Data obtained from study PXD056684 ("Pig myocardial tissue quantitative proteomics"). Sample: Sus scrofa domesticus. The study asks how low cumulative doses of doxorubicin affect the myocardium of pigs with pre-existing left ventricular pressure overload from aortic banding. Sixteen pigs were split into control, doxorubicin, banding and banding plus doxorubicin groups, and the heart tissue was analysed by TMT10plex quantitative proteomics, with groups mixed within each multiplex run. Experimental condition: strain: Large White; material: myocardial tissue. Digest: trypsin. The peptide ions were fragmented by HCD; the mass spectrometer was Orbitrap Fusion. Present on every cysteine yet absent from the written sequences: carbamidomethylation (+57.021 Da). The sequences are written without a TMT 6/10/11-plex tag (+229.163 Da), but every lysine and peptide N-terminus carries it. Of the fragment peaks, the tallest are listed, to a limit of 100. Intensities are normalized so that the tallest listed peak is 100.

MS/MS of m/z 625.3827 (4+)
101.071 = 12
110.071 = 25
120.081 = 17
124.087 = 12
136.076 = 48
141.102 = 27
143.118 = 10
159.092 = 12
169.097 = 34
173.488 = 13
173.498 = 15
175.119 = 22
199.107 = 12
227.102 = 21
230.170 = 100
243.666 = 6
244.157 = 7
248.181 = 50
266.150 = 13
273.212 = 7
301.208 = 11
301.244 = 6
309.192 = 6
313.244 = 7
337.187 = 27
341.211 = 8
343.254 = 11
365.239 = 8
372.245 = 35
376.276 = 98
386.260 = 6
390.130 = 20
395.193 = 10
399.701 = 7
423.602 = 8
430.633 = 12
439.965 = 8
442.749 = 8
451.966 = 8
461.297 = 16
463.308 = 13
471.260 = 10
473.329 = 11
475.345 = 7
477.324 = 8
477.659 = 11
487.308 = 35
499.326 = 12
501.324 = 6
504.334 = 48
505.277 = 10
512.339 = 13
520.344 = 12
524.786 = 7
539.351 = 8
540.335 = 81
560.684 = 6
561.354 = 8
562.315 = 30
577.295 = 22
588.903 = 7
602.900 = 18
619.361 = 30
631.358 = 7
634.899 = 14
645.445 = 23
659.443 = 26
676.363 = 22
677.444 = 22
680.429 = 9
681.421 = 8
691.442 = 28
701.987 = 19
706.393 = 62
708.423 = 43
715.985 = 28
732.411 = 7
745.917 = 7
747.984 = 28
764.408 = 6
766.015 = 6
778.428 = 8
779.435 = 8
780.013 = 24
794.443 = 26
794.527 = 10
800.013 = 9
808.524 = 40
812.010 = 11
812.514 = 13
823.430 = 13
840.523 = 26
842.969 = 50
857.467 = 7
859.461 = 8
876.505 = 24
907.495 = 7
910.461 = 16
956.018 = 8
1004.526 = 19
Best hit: M[Oxidation]KPRPIAILQGLSDQK, confident, 99%
Modifications: oxidation on M1 | Intensity explained: 32% | Bonds covered: 9 of 15 | Neutral mass: 2497.502 Da
Peaks accounted for:
101.071 imm(Q)
230.170 whole tag
244.157 y2-17^2
376.276 y1
423.602 b7^3
461.297 b8^3
487.308 y2-17
504.334 y2
560.684 b11^3
619.361 y3
634.899 b7^2
691.442 b8^2
706.393 y4
708.423 b15^3
747.984 b9^2
812.010 b10^2
812.514 b10^2 13C
840.523 b11^2
876.505 y6